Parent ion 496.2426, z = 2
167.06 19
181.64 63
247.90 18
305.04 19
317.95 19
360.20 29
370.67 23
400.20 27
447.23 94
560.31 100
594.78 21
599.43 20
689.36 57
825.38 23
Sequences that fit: {"SSQELSGGAR": "fairly confident"}
Mods: none
Formula: C38H66N14O17
Backbone bonds with an ion: 4 of 9
Peptide ends: one end was not made by the enzyme
Stretches of unproven order: S1-Q3, G7-R10
Assignments: y4 360.20, y5 447.23, y6 560.31, y7 689.36, y8-H2O^2 400.20

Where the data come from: Taxon: Saccharomyces cerevisiae. The sample: strain: BY4741; material: isolated vacuoles; genotype: vps35 deletion; time: stationary phase. Protease: trypsin. The mass spectrometer used was Orbitrap Eclipse, with HCD as the fragmentation method.